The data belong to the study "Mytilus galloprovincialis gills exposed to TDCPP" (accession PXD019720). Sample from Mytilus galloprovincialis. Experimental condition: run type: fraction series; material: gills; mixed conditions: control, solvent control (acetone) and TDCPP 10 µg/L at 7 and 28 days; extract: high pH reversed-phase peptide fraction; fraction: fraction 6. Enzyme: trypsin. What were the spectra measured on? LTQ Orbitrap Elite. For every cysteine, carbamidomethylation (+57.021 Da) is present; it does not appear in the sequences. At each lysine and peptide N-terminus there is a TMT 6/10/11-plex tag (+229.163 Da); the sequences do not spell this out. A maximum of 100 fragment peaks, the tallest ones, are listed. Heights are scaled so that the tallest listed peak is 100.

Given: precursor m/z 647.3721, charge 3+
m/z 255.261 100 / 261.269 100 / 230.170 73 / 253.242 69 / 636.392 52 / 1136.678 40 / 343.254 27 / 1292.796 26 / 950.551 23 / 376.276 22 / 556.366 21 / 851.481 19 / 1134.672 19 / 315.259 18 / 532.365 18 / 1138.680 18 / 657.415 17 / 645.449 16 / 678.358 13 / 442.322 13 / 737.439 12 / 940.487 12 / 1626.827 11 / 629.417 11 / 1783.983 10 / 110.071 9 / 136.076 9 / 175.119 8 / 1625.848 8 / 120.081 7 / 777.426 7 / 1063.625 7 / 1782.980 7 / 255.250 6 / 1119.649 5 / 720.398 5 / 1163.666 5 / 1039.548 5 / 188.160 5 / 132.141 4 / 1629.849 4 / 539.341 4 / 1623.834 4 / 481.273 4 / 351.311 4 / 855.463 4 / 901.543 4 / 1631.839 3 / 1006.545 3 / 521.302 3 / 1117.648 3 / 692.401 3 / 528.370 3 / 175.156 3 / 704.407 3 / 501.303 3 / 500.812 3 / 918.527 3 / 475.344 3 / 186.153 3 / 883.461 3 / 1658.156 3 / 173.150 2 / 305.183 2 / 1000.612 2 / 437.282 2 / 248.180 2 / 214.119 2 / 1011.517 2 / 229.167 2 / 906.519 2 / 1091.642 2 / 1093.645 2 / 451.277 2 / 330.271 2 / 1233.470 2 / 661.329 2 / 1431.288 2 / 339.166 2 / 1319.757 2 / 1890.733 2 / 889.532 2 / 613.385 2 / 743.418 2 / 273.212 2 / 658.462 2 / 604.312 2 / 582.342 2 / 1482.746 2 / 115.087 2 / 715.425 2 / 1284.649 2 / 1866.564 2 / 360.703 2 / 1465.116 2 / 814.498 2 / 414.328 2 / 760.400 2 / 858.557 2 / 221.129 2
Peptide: AKNEVYVGPTTFR
Probability correct: 90%
Formula: C83[13C]8H144N20[15N]2O24
Precursor mass error: +0.6 ppm
Explained intensity: 16%
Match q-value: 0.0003
Protein: Dynein heavy chain, axonemal (MGAL_10B033360, A0A8B6BDQ5)
Residues: 996-1008
Fragment matches: 175.12 y1 +R, 678.36 y6, 777.43 y7 +V, 940.49 y8 +Y, 1039.55 y9 +V, 658.46 b2 +AK, 901.54 b4 +NE, 451.28 b4++, 1000.61 b5 +V, 500.81 b5++, 1163.67 b6 +Y, 582.34 b6++, 1319.76 b8 +VG, 604.31 y5-NH3, 661.33 y6-NH3, 760.40 y7-NH3, 273.21 a1, 120.08 F immonium, 136.08 Y immonium, 230.17 tag ion
Likely interfering peptide: IVNTPYK (2+), giving 376.28 y1, 442.32 b2, 556.37 b3, 636.39 y3, 657.42 b4, 737.44 y4, 851.48 y5, 950.55 y6